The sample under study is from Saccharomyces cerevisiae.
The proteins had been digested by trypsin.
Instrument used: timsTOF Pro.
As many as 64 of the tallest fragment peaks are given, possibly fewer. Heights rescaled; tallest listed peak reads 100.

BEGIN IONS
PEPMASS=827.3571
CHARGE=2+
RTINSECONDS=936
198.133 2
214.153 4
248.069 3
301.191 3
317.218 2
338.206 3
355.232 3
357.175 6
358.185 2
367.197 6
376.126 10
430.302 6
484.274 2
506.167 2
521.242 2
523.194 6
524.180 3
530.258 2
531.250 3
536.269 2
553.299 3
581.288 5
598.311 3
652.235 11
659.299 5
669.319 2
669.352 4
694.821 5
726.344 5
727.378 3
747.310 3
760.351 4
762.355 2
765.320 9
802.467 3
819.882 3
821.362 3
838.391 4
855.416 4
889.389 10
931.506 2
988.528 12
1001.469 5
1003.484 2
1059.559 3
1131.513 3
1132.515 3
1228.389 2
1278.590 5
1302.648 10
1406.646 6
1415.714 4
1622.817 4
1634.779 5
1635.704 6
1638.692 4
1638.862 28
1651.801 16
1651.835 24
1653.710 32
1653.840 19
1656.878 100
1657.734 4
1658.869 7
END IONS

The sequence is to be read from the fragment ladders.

Converting the precursor at m/z 827.3571 (2+) to neutral mass gives 1652.700 Da.

Stepping through the y ions from the C-terminus, beginning from water plus a proton (19.018):
y 367.197: +348.179 = a stretch that the mass alone does not identify
y 530.258: +163.061 = Y
y 659.299: +129.041 = E
y 760.351: +101.052 = T
y 889.389: +129.038 = E
y 1131.513: +242.124 = a mass that would fit E + L/I, or K + N
y 1278.590: +147.077 = F
y 1406.646: +128.056 = Q
Gap from the last y ion to MH+: 247.06 = a mass that would fit C(+57.02) + S

We read the b series from the N-terminus, starting from a proton (1.007):
b2 248.069: +247.062 = a mass that would fit C(+57.02) + S
b3 376.126: +128.057 = Q
b4 523.194: +147.068 = F
b5 652.235: +129.041 = E
b6 765.320: +113.085 = L/I

Sequence with mass gaps: [247.062 Da]QFELETEY[348.179 Da]. Leu and Ile weigh the same, so both are written L.

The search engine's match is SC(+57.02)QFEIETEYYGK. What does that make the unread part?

Gap 247.062 -> SC(+57.02) (247.063)
Gap 348.179 -> YGK (348.180)
Peptide mass: 1652.703 Da (calculated).

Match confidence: 0.99
Fragment assignments: 248.07 b2+, 367.20 y3+, 376.13 b3+, 506.17 b4-NH3+, 523.19 b4+, 530.26 y4+, 652.24 b5+, 659.30 y5+, 694.82 y11-H2O++, 747.31 b6-H2O+, 760.35 y6+, 765.32 b6+, 889.39 y7+, 1131.51 y9+, 1132.52 y9+ isotope, 1278.59 y10+, 1406.65 y11+, 1653.71 precursor+